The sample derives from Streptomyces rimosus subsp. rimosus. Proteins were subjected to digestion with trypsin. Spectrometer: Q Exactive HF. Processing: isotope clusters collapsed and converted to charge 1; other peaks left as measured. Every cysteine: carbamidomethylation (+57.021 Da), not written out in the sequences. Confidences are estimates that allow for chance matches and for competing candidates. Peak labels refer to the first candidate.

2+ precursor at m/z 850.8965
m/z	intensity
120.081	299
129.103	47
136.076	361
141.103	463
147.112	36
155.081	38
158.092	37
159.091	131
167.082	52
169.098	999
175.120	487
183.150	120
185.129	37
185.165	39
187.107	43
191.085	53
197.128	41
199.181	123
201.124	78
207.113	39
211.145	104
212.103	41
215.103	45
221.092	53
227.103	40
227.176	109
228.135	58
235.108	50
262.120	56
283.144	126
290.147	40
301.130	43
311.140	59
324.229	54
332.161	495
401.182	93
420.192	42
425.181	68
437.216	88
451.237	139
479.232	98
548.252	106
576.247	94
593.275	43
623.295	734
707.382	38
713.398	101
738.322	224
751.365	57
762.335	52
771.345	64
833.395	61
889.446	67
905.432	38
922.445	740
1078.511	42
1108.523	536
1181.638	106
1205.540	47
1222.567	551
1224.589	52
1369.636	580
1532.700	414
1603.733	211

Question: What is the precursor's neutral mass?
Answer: The neutral mass is 1699.778 Da, from (m/z − 1.00728) × 2.

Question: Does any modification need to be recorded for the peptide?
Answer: Nope.

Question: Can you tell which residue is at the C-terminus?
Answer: R, that is, arginine.

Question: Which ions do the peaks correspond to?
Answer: 175.120 [y(1)+ +R], 290.147 [y(2)+ +D], 437.216 [y(3)+ +F], 623.295 [y(4)+ +W], 738.322 [y(5)+ +D], 922.445 [y(7)+ +AL], 1108.523 [y(8)+ +W], 1222.567 [y(9)+ +N], 1369.636 [y(10)+ +F], 1532.700 [y(11)+ +Y], 1603.733 [y(12)+ +A], 169.098 [b(2)+ +PA], 332.161 [b(3)+ +Y], 479.232 [b(4)+ +F], 593.275 [b(5)+ +N], 1078.511 [b(9)+], 158.092 [y(1)-NH3+], 420.192 [y(3)-NH3+], 833.395 [y(6)-H2O+], 1205.540 [y(9)-NH3+], 576.247 [b(5)-NH3+], 141.103 [a(2)+], 451.237 [a(4)+], 185.129 [internal AL], 207.113 [internal AY-CO], 235.108 [internal AY], 262.120 [internal FN], 283.144 [internal YF-CO], 301.130 [internal NW], 311.140 [internal YF], 425.181 [internal YFN], 120.081 [immonium F], 136.076 [immonium Y], 159.091 [immonium W]

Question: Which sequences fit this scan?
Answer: PAYFNWALDWFDR [near certain]